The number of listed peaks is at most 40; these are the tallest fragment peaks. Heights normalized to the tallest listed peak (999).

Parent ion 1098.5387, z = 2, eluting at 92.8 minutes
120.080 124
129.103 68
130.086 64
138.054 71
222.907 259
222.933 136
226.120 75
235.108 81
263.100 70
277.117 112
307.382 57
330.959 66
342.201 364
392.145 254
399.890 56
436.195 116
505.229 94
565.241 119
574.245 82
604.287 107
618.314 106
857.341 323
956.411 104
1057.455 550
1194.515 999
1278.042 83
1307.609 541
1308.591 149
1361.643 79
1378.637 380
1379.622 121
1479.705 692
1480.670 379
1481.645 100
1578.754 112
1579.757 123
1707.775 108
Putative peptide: LLDFEVTALHTVYEETC(cam)R [99%]
Mods: carbamidomethylation on C17; Elemental formula: C97H150N24O32S; Source protein: Formimidoyltransferase-cyclodeaminase (FTCD, O95954); Location: 238-255; Protein's organism: Homo sapiens; Stretches of unproven order: L1-D3, Y13-E14, T16-R18
Peak assignments:
436.195 y3
565.241 y4
857.341 y6
956.411 y7
1057.455 y8
1194.515 y9
1307.609 y10
1378.637 y11
1479.705 y12
1578.754 y13
1707.775 y14
342.201 b3
618.314 b5
235.108 internal DF-CO
263.100 internal DF
277.117 internal FE
392.145 internal DFE
505.229 internal LDFE
120.080 immonium F
1579.757 y13 iso1

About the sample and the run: In terms of species, the sample is from Homo sapiens. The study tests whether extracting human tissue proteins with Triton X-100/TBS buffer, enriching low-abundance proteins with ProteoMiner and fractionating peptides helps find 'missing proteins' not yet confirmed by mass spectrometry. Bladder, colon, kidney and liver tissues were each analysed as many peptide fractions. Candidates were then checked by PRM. Conditions of this sample: material: liver tissue; method: LC-MS/MS, Q Exactive HF. Fragment ions were generated by HCD.